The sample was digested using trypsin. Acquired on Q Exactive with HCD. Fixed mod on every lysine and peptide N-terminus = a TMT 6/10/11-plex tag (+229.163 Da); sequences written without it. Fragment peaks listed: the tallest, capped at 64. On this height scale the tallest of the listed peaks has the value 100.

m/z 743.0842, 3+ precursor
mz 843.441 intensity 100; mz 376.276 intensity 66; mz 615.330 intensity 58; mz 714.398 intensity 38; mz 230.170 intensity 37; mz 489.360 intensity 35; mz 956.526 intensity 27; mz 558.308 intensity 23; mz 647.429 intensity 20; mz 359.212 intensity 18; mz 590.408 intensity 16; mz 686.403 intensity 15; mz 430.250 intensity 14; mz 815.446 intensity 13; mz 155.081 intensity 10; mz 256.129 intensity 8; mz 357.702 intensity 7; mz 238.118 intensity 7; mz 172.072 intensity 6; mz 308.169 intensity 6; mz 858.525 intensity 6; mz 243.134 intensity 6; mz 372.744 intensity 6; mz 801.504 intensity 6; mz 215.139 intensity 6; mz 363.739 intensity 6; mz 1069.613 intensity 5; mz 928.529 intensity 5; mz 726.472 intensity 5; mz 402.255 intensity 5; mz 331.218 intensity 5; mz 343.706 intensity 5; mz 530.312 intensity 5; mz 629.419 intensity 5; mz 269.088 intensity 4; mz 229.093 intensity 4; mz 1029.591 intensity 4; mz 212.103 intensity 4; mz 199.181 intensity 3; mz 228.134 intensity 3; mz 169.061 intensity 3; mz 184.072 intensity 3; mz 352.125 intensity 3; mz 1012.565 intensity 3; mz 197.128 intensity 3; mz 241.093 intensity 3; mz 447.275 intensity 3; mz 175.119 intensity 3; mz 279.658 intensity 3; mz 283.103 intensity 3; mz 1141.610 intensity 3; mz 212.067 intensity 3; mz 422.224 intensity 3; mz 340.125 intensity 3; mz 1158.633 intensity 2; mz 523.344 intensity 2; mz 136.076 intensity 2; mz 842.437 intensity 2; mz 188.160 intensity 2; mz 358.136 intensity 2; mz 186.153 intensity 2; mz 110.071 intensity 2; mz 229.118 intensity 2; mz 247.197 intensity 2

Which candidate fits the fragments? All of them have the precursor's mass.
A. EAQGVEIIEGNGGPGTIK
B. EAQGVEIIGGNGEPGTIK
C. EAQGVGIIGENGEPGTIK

Answer: A

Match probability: 0.99
Annotated peaks:
| m/z | ion |
|---|---|
| 376.276 | y1 |
| 489.360 | y2 |
| 590.408 | y3 |
| 647.429 | y4 |
| 372.744 | y5^2 |
| 801.504 | y6 |
| 858.525 | y7 |
| 1029.591 | y9 |
| 1158.633 | y10 |
| 359.212 | b1 |
| 430.250 | b2 |
| 558.308 | b3 |
| 615.330 | b4 |
| 714.398 | b5 |
| 843.441 | b6 |
| 956.526 | b7 |
| 1069.613 | b8 |
| 629.419 | y4-H2O |
| 726.472 | y5-H2O |
| 363.739 | y5-H2O^2 |
| 1012.565 | y9-NH3 |
| 1141.610 | y10-NH3 |
| 331.218 | a1 |
| 402.255 | a2 |
| 530.312 | a3 |
| 686.403 | a5 |
| 815.446 | a6 |
| 928.529 | a7 |
| 155.081 | internal GP |
| 172.072 | internal GN |
| 197.128 | internal TI-H2O |
| 212.103 | internal GGP |
| 215.139 | internal TI |
| 229.093 | internal GNG |
| 229.118 | internal VE |
| 238.118 | internal PGT-H2O |
| 243.134 | internal EI |
| 256.129 | internal PGT |
| 358.136 | internal EGNG |
| 230.170 | cleaved tag |